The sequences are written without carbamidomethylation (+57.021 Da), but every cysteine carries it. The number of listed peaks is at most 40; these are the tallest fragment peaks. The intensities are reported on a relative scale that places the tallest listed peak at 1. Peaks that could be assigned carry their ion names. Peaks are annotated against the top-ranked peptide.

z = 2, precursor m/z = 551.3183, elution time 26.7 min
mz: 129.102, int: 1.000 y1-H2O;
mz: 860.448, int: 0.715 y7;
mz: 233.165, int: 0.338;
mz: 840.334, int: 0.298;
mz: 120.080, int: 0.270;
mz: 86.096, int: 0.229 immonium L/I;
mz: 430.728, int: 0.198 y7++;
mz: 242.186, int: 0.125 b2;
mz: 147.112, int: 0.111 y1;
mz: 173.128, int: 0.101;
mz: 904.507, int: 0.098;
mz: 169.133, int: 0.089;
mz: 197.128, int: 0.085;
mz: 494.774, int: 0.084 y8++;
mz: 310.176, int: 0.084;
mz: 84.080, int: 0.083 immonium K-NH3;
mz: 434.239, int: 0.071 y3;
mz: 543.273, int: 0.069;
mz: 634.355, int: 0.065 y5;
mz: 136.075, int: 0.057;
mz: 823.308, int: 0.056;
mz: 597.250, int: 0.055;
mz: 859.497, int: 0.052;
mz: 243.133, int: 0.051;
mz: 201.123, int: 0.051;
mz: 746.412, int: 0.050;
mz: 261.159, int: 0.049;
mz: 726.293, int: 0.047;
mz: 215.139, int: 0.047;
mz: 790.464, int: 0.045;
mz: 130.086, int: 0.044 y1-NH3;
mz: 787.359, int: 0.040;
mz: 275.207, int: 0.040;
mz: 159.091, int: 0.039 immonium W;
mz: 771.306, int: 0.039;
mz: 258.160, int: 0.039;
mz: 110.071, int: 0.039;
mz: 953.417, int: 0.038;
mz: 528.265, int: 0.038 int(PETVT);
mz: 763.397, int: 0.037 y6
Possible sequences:
1. LKPETVTWK	99%
Modifications: none
Formula: C52H84N12O14
Calculated monoisotopic mass: 1100.6230 Da
Intensity explained: 56%
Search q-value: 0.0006
Neutral mass: 1100.622 Da
Apparently also in the isolation window: FINEGDDYK/2 at m/z 550.75, with b2 at 261.16, y2 at 310.18, y5 at 597.25, y6 at 726.29, y7 at 840.33, y8 at 953.42

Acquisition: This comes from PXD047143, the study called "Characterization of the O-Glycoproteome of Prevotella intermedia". Organism: Prevotella intermedia ATCC 25611 = DSM 20706. Conditions of this sample: strain: ATCC 25611. Proteolytic enzyme: trypsin. Instrument for these spectra: Orbitrap Fusion Lumos.